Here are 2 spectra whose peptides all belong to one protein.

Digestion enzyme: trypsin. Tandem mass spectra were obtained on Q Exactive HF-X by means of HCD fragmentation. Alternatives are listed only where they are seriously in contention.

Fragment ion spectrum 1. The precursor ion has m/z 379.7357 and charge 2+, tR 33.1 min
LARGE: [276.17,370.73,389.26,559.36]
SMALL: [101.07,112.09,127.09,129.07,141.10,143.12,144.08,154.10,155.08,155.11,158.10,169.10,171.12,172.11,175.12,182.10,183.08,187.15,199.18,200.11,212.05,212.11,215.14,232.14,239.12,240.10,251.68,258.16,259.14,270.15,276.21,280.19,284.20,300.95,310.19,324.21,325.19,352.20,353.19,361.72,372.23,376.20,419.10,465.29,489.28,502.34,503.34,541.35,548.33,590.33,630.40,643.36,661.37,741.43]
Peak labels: y1 +R = 175.12 | y2 +T = 276.17 | y3 +L = 389.26 | y4 +L = 502.34 | y4²⁺ = 251.68 | y5 +G = 559.36 | y5²⁺ = 280.19 | y6 +A = 630.40 | b2 +QA = 200.11 | y1-NH3 = 158.10 | y2-H2O = 258.16 | y2-NH3 = 259.14 | y3-NH3 = 372.23 | y5-H2O = 541.35 | b2-H2O = 182.10 | b2-NH3 = 183.08 | b3-H2O = 239.12 | b3-NH3 = 240.10 | b4-H2O = 352.20 | b4-NH3 = 353.19 | b5-H2O = 465.29 | a1 = 101.07 | a2 = 172.11 | precursor-H2O²⁺ = 370.73 | int AG = 129.07 | int GL-CO = 143.12 | int GL = 171.12 | int LT-CO = 187.15 | int LT = 215.14 | int GLL = 284.20 | imm R-NH3 = 112.09
Proposed sequence: QAGLLTR 0.99

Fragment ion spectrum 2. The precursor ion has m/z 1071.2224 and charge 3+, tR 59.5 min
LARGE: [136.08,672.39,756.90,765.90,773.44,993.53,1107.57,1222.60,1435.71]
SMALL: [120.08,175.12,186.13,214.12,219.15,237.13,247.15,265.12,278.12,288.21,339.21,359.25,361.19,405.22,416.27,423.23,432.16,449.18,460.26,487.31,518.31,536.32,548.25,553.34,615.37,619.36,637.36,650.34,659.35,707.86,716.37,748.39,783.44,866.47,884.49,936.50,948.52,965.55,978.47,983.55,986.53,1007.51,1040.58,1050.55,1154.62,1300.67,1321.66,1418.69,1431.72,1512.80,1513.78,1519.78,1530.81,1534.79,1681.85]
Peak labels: y1 +R = 175.12 | y2 +I = 288.21 | y3 +A = 359.25 | y4 +G = 416.27 | y5 +A = 487.31 | y6 +Q = 615.37 | y7 +G = 672.39 | y8 +T = 773.44 | y9 +Y = 936.50 | y10 +G = 993.53 | y11 +G = 1050.55 | y12 +G = 1107.57 | y13 +D = 1222.60 | y14 +V = 1321.66 | y15 +N = 1435.71 | y16 +V = 1534.79 | y17 +F = 1681.85 | b3 +QPL = 339.21 | b5 +TL = 553.34 | b7 +TE = 783.44 | b8 +T = 884.49 | b9 +V = 983.55 | b10 +G = 1040.58 | b11 +N = 1154.62 | b13 +YN = 1431.72 | b14 +V = 1530.81 | y15-NH3 = 1418.69 | b4-NH3 = 423.23 | b5-NH3 = 536.32 | b6-NH3 = 637.36 | b8-H2O = 866.47 | b9-H2O = 965.55 | b12-NH3 = 1300.67 | b14-H2O = 1512.80 | b14-NH3 = 1513.78 | int NV-CO = 186.13 | int NV = 214.12 | int VF-CO = 219.15 | int YT-CO = 237.13 | int VF = 247.15 | int YT = 265.12 | int NY = 278.12 | int NVF = 361.19 | int GNYN = 449.18 | int NVFV = 460.26 | imm F = 120.08 | imm Y = 136.08
Proposed sequence: QPLTLTETVGNYNVFVNVDGGGYTGQAGAIR 0.99

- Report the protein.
  Small ribosomal subunit protein uS9 (rpsI, A0A1D2KUU8, Brochothrix thermosphacta).

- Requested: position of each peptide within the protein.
  QPLTLTETVGNYNVFVNVDGGGYTGQAGAIR (50-80), QAGLLTR (100-106).

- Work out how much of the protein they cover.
  Coverage = 38/130 residues = 29%.